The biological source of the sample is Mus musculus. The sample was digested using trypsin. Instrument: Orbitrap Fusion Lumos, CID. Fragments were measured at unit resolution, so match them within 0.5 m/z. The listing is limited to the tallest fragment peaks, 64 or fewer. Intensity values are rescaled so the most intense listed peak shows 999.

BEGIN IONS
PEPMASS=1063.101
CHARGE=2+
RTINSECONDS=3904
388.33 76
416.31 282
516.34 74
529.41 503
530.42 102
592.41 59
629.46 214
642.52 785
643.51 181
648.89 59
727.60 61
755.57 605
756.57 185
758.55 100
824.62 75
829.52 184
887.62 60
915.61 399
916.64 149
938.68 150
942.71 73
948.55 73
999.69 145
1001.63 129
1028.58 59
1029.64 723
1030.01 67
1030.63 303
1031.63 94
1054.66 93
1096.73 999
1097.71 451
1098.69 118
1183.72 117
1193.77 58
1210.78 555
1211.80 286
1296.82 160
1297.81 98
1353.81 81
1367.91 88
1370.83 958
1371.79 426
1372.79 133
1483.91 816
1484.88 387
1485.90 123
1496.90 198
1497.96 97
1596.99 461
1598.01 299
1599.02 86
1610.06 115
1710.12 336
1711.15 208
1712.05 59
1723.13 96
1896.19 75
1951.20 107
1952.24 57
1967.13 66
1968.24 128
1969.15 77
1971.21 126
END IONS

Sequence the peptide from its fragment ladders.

The precursor at m/z 1063.101 with charge 2+ has a neutral mass of 2124.187 Da.

y-ion ladder, read starting at the C-terminus, from H2O plus a proton (19.018):
y(n) 516.34: +497.32 = a gap (residues unknown)
y(n) 629.46: +113.12 = L/I
y(n) 758.55: +129.09 = E
y(n) 829.52: +70.97 = A
y(n) 942.71: +113.19 = L/I
y(n) 999.69: +56.98 = G
y(n) 1096.73: +97.04 = P
y(n) 1210.78: +114.05 = N
y(n) 1370.83: +160.05 = C(+57.02)
y(n) 1483.91: +113.08 = L/I
y(n) 1596.99: +113.08 = L/I
y(n) 1710.12: +113.13 = L/I
Gap between the last y ion and the whole peptide (MH+): 415.07 = W with the terminal +229.16

The b series goes from the N-terminus, and its starting value is a proton (1.007):
b1 416.31: +415.30 = W with the terminal +229.16
b2 529.41: +113.10 = L/I
b3 642.52: +113.11 = L/I
b4 755.57: +113.05 = L/I
b5 915.61: +160.04 = C(+57.02)
b6 1029.64: +114.03 = N
b8 1183.72: +154.08 = a gap (could be G + P, in either order)
b9 1296.82: +113.10 = L/I
b10 1367.91: +71.09 = A
b11 1496.90: +128.99 = E
b12 1610.06: +113.16 = L/I
b13 1723.13: +113.07 = L/I
b15 1951.20: +228.07 = a gap (could be D + L/I, or E + V, or M + P, or N + N, in either order)
End of the b ladder to MH+ - H2O: 155.98 = R

Sequence with mass gaps: (tmt)-WLLLC(cam)NPGLAELL<228.07>R. I and L are not distinguished.

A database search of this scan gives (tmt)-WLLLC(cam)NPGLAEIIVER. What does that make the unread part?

VE weighs 228.111, for the gap of 228.07.
The peptide's calculated mass is 2124.197 Da.

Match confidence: 99%
Assignments:
388.33 → a1
416.31 → b1
516.34 → y4
529.41 → b2
530.42 → b2 M+1
629.46 → y5
642.52 → b3
643.51 → b3 M+1
727.60 → a4
755.57 → b4
756.57 → b4 M+1
758.55 → y6
829.52 → y7
887.62 → a5
915.61 → b5
916.64 → b5 M+1
942.71 → y8
999.69 → y9
1001.63 → a6
1029.64 → b6
1096.73 → y10
1097.71 → y10 M+1
1183.72 → b8
1193.77 → y11-NH3
1210.78 → y11
1211.80 → y11 M+1
1296.82 → b9
1297.81 → b9 M+1
1353.81 → y12-NH3
1367.91 → b10
1370.83 → y12
1371.79 → y12 M+1
1483.91 → y13
1484.88 → y13 M+1
1496.90 → b11
1497.96 → b11 M+1
1596.99 → y14
1598.01 → y14 M+1
1610.06 → b12
1710.12 → y15
1711.15 → y15 M+1
1723.13 → b13
1951.20 → b15
1952.24 → b15 M+1